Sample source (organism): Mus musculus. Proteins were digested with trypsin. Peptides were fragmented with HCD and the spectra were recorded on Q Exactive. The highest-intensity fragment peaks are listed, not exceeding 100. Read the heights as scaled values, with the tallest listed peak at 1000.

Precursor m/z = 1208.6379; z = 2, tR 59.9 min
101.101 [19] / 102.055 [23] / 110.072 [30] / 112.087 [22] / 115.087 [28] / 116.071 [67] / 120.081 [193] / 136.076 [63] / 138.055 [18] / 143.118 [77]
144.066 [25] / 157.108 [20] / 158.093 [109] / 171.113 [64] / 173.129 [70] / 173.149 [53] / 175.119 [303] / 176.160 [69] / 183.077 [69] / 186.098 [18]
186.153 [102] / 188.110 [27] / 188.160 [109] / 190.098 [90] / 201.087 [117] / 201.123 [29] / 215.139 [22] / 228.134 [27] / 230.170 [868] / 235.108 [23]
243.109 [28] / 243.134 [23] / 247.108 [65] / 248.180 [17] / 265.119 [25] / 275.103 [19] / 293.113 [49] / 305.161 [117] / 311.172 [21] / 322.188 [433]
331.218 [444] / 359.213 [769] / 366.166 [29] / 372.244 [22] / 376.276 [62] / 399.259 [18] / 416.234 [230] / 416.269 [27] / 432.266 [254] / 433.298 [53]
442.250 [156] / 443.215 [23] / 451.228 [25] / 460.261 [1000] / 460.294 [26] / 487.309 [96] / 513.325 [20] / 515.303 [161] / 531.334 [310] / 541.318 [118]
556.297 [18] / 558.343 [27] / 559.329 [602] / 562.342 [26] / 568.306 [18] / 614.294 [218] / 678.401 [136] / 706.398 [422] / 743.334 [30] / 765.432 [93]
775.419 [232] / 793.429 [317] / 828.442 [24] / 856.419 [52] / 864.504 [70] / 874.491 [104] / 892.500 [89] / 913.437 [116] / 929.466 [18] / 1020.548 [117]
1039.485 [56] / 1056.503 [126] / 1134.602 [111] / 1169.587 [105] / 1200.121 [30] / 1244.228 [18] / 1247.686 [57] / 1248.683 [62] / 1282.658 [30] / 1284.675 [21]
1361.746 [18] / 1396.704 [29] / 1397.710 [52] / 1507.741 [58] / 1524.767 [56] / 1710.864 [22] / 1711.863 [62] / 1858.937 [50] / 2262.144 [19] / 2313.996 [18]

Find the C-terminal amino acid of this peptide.
Residue: arginine (R).

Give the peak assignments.
b2 at 460.261, cleaved tag at 230.170, b1 at 359.213, b3 at 559.329, a1 at 331.218, y2 at 322.188, b4 at 706.398, b5 at 793.429, a3 at 531.334, y1 at 175.119, a2 at 432.266, b5-18 at 775.419, y4 at 614.294, immonium F at 120.081, b2-18 at 442.250, a4 at 678.401, y8 at 1056.503, b3-18 at 541.318, int. E[+14.0157]G at 201.087, b7 at 1020.548, y2-17 at 305.161, y7 at 913.437, b8 at 1134.602, y1-17 at 158.093, y9 at 1169.587, b6-18 at 874.491, a5 at 765.432, b6 at 892.500, int. GL-28 at 143.118, int. TV-28 at 173.129, a6 at 864.504, int. E[+14.0157]G-18 at 183.077, int. GL at 171.113, immonium Y at 136.076, b9+i at 1248.683, y12-17 at 1507.741, b9 at 1247.686, y8-17 at 1039.485, y12 at 1524.767, y6 at 856.419, int. EY at 293.113, y5 at 743.334, precursor-17^2 at 1200.121, y10 at 1282.658, y11 at 1396.704, int. TV at 201.123, int. QN at 243.109, int. VQ at 228.134, y3 at 451.228, int. EY-28 at 265.119, int. E[+14.0157]GLE at 443.215, int. LE at 243.134, immonium E at 102.055, int. FS at 235.108, immonium R-17 at 112.087, int. LE-28 at 215.139, y14 at 1710.864, y1-18 at 157.108, int. EY-18 at 275.103, y15^2 at 929.466

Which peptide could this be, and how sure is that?
[+229.1629]-ETVFSVQNLIE[+14.0157]GLEYEFR - 0.90